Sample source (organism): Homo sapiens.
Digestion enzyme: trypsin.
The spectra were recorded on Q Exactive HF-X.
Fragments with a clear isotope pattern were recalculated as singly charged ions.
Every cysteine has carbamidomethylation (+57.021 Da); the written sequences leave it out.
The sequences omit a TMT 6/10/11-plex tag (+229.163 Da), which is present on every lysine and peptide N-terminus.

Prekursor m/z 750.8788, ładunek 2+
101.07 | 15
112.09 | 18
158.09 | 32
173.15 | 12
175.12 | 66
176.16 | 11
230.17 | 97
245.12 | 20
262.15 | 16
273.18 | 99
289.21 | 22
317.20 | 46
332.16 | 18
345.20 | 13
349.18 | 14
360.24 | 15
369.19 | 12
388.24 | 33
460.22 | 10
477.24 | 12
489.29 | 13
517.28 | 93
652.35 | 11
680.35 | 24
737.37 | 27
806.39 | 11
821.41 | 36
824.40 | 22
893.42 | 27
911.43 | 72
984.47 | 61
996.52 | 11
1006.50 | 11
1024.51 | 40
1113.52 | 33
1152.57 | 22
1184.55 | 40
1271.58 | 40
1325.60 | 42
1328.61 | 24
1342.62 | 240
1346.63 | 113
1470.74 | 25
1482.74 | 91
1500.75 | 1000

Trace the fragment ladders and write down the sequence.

The neutral mass is 1499.743 Da for the 2+ precursor at m/z 750.8788.

y series, read from the C-terminus, starting from water plus a proton (19.018):
y1 175.12: +156.10 = R
y2 262.15: +87.03 = S
y3 349.18: +87.03 = S
y4 477.24: +128.06 = Q
y 821.41: +344.17 = an open gap
y 984.47: +163.06 = Y
y 1113.52: +129.05 = E
y 1184.55: +71.03 = A
What is left from the last y ion to MH+: 316.20 = S with the terminal +229.16

Series: b; read from: N-terminus; start: a proton (1.007):
b1 317.20: +316.19 = S with the terminal +229.16
b2 388.24: +71.04 = A
b3 517.28: +129.04 = E
b4 680.35: +163.07 = Y
b5 737.37: +57.02 = G
b6 824.40: +87.03 = S
b7 911.43: +87.03 = S
b8 1024.51: +113.08 = L/I
b9 1152.57: +128.06 = Q
MH+ - H2O - last b ion: 330.17 = an open gap

The peptide assignment is SAEYGSSLQSSR, for which the calculated mass is 1499.742 Da. Note that the steps do not separate L from I.

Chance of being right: 0.99
Peaks accounted for:
mz,ion
101.07,Imm-Q
112.09,Imm-R-17
158.09,y1-17
175.12,y1
230.17,tag ion
245.12,y2-17
262.15,y2
289.21,a1
317.20,b1
332.16,y3-17
349.18,y3
360.24,a2
388.24,b2
460.22,y4-17
477.24,y4
489.29,a3
517.28,b3
652.35,a4
680.35,b4
737.37,b5
806.39,b6-18
821.41,y8
824.40,b6
893.42,b7-18
911.43,b7
984.47,y9
996.52,a8
1006.50,b8-18
1024.51,b8
1113.52,y10
1152.57,b9
1184.55,y11
1500.75,parent